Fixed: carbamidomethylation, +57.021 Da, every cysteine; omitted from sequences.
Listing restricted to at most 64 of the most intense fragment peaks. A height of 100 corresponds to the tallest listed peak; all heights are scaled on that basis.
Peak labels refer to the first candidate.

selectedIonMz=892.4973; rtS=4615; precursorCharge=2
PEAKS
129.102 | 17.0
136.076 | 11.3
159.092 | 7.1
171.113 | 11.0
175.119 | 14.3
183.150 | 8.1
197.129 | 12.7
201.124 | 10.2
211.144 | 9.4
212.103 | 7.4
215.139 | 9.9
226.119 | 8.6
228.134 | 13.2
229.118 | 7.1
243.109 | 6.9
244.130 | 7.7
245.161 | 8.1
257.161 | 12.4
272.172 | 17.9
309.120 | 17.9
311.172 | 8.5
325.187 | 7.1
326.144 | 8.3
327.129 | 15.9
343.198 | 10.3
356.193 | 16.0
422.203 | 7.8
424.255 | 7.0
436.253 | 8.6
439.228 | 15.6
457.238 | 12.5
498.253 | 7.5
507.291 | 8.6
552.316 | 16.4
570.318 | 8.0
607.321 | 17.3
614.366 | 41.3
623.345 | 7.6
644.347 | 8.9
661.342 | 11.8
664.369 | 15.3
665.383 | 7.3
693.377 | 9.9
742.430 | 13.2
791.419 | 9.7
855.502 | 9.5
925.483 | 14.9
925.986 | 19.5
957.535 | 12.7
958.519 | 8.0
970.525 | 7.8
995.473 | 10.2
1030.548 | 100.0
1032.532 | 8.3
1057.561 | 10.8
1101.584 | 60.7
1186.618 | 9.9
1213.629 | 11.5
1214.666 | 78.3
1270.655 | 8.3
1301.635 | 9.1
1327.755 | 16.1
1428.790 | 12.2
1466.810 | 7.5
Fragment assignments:
m/z 175.119: y1
m/z 272.172: y2
m/z 1030.548: y8
m/z 1101.584: y9
m/z 1214.666: y10
m/z 1327.755: y11
m/z 1428.790: y12
m/z 171.113: b2
m/z 228.134: b3
m/z 356.193: b4
m/z 457.238: b5
m/z 570.318: b6
m/z 439.228: b5-H2O
m/z 552.316: b6-H2O
m/z 183.150: internal LP-CO
m/z 197.129: internal TI-H2O
m/z 211.144: internal LP
m/z 215.139: internal TI
m/z 243.109: internal GGQ
m/z 325.187: internal QTI-H2O
m/z 343.198: internal QTI
m/z 159.092: Imm-W
Top candidate: LGGQTILAPTFNWLPR
Conf.: 99%
Calculated monoisotopic mass: 1782.9781 Da
Explained intensity: 50%
Cleavages seen: 9 of 15
Precursor neutral mass: 1782.980 Da

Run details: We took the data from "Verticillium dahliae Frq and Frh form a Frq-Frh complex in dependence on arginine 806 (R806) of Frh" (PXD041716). Derived from Verticillium dahliae JR2. Conditions of this sample: strain: JR2; material: mycelium; medium: simulated xylem medium (liquid); time: 2 days. Protein cleavage by trypsin. Instrument: Q Exactive HF (fragmentation by HCD).